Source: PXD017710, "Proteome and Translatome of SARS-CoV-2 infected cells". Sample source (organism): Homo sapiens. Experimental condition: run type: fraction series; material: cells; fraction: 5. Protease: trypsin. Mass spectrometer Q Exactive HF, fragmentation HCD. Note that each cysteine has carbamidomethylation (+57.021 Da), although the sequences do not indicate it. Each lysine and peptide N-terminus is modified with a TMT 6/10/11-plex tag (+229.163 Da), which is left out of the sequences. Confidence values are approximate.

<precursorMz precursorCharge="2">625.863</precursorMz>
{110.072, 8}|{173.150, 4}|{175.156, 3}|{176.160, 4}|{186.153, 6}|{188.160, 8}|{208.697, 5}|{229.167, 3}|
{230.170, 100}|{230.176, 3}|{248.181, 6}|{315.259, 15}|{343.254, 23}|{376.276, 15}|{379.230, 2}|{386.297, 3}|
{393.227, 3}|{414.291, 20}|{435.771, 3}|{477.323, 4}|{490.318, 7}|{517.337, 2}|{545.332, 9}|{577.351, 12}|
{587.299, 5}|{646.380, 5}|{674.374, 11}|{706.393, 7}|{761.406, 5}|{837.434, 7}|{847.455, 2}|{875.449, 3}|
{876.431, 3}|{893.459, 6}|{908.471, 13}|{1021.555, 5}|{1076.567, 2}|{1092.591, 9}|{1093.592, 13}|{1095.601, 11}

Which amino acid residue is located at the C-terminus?
Lysine, K.

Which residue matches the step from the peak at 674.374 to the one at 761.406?
That is a gap of 87.032, so it matches serine (S) (residue mass 87.032).

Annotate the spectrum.
376.276 y1, 490.318 y2, 577.351 y3, 706.393 y4, 837.434 y5, 908.471 y6, 343.254 b1, 414.291 b2, 545.332 b3, 674.374 b4, 761.406 b5, 875.449 b6, 315.259 a1, 386.297 a2, 517.337 a3, 646.380 a4, 847.455 a6, 230.170 tag ion

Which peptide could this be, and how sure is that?
* LAMESNK, probability 99%